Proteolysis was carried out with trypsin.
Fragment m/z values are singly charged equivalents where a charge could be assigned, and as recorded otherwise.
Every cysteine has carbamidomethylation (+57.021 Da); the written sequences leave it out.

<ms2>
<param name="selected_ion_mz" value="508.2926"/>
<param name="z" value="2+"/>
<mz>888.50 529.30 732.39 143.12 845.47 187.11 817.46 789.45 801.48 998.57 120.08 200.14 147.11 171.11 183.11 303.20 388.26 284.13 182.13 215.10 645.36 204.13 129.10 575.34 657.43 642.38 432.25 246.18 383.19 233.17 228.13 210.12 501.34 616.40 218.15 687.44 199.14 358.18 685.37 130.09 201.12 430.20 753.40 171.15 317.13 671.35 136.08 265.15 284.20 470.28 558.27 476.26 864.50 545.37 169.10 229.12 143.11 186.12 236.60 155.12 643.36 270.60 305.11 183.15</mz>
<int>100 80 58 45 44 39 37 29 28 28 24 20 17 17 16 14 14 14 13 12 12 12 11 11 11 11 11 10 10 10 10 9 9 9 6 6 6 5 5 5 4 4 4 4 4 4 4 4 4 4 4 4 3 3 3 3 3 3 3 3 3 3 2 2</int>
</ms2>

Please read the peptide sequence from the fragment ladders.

Precursor m/z = 508.2926, charge = 2+, neutral mass = 1014.571 Da.

With water plus a proton (19.018) as the starting point, the y ladder from the C-terminus reads:
y1 147.11: +128.09 = K
y2 204.13: +57.02 = G
y3 303.20: +99.07 = V
y4 432.25: +129.05 = E
y6 645.36: +213.11 = a mass that would fit G + R, or N + V
y7 732.39: +87.03 = S
y8 845.47: +113.08 = L/I
Mass difference, last y ion to MH+: 170.11 = a mass that would fit A + V, or G + L/I

b ladder, read from the N-terminal end, beginning with a proton (1.007):
b2 171.11: +170.10 = a mass that would fit A + V, or G + L/I
b3 284.20: +113.09 = L/I

So far the sequence reads [gap 170.10]LS[gap 213.11]EVGK, with masses in place of the unread parts. L stands for leucine or isoleucine, which have the same mass.

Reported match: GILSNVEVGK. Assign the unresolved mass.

170.10 = GI (calculated 170.106)
213.11 = NV (calculated 213.111)
The whole peptide comes to 1014.571 Da, against 1014.571 measured.

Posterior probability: 99%
Explained peaks: 129.10 [y_1-18] | 130.09 [y_1-17] | 143.12 [a_2] | 147.11 [y_1] | 171.11 [b_2] | 186.12 [y_2-18] | 187.11 [y_2-17] | 204.13 [y_2] | 284.20 [b_3] | 303.20 [y_3] | 432.25 [y_4] | 645.36 [y_6] | 732.39 [y_7] | 845.47 [y_8]